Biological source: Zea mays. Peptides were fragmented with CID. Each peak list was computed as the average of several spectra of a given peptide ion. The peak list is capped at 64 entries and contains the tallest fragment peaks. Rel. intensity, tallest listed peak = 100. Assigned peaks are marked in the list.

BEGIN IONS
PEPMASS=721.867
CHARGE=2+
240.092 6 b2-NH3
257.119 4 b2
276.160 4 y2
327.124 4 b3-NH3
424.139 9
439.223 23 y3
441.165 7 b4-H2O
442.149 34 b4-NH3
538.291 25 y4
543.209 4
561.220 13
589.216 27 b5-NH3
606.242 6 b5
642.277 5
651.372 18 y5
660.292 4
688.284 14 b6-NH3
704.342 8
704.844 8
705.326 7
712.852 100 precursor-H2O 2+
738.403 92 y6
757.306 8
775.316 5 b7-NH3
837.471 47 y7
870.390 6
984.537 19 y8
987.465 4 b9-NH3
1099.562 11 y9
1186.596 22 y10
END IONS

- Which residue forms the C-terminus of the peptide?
  The residue is arginine (R).

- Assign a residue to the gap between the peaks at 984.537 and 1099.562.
  The distance between the peaks is 115.025, which fits the residue mass of aspartate (D), 115.027.

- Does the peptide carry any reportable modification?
  No.

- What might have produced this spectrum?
  QQSDFVSLVYTR
Estimated confidence: confident

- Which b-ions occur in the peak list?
  b2 and b5.

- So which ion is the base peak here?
  m/z 712.852 is labelled precursor-H2O 2+, which refers to the whole peptide after loss of water.

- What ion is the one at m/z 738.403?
  m/z 738.403, ion y6, the last 6 residues (SLVYTR), charge 1+.

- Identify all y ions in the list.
  y2, y3, y4, y5, y6, y7, y8, y9 and y10.